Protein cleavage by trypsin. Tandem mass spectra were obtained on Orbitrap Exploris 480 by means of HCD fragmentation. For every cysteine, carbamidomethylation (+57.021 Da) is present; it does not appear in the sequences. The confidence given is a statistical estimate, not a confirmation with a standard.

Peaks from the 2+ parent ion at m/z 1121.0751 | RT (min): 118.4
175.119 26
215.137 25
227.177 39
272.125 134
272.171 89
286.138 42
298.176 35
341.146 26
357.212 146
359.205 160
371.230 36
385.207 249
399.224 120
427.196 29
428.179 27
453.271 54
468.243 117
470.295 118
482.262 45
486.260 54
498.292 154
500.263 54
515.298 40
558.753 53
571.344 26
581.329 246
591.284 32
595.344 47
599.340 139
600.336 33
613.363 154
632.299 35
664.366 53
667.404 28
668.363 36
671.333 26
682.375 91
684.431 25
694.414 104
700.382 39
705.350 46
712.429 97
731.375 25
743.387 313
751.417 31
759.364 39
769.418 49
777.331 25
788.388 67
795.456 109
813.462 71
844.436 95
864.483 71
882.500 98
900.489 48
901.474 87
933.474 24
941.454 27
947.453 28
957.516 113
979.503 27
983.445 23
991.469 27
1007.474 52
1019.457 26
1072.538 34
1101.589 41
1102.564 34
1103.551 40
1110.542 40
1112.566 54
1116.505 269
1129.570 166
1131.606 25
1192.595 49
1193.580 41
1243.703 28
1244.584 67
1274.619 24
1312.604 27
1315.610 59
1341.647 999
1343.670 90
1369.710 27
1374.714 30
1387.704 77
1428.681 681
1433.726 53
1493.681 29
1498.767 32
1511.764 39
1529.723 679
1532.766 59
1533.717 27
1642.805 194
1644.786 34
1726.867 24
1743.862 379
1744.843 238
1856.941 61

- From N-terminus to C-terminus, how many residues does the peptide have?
  Residue count: 22.

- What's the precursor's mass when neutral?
  First m/z − 1.00728, then × 2: 2240.136 Da.

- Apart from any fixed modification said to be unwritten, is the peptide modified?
  No modification to report.

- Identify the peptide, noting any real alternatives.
    VGDLITLTSPDGDITPMGVSPR 0.99

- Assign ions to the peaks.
  175.119 = y1, 215.137 = int(IT), 227.177 = int(LI), 272.125 = b3, 272.171 = y2, 286.138 = int(GDL), 357.212 = a4, 359.205 = y3, 385.207 = b4, 399.224 = int(GDLI), 470.295 = a5, 498.292 = b5, 515.298 = y5, 571.344 = a6, 581.329 = b6-H2O, 599.340 = b6, 671.333 = y13^2+, 684.431 = a7, 694.414 = b7-H2O, 712.429 = b7, 743.387 = y7, 795.456 = b8-H2O, 813.462 = b8, 844.436 = y8, 882.500 = b9-H2O, 900.489 = b9, 957.516 = y9, 1072.538 = y10, 1112.566 = b11, 1129.570 = y11, 1244.584 = y12, 1341.647 = y13, 1428.681 = y14, 1498.767 = b15, 1529.723 = y15, 1642.805 = y16, 1726.867 = b17, 1743.862 = y17, 1856.941 = y18

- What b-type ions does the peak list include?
  b3, b4, b5, b6, b7, b8, b9, b11, b15 and b17.

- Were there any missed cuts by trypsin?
  No.